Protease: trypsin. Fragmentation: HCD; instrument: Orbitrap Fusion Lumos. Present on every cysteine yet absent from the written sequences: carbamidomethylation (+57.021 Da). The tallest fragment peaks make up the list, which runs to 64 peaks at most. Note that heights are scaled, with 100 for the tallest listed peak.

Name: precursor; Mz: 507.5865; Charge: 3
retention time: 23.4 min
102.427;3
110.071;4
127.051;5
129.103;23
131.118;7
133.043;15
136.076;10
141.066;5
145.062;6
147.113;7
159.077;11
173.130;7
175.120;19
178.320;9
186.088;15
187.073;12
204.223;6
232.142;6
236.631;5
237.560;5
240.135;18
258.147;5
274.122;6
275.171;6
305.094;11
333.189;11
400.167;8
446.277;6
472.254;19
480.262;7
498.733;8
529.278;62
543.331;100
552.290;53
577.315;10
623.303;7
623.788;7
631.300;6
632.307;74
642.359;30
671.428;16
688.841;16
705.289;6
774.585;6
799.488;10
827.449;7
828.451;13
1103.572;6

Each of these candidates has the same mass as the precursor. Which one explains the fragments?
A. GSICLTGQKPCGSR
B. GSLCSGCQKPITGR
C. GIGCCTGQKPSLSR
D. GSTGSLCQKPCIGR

B; GSLCSGCQKPITGR. In terms of matched b and y ions, the counts are 7 for A, 14 for B, 1 for C and 4 for D.

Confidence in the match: 0.99
Peaks accounted for: 175.120 [y1], 232.142 [y2], 333.189 [y3], 446.277 [y4], 543.331 [y5], 671.428 [y6], 799.488 [y7], 480.262 [y8++], 1103.572 [y10], 552.290 [y10++], 632.307 [y11++], 688.841 [y12++], 145.062 [b2], 258.147 [b3], 623.303 [y11-H2O++], 623.788 [y11-NH3++], 127.051 [b2-H2O], 240.135 [b3-H2O], 400.167 [b4-H2O], 141.066 [internal TG-H2O], 159.077 [internal TG], 274.122 [internal LC], 305.094 [internal CSG], 133.043 [immonium C(cam)]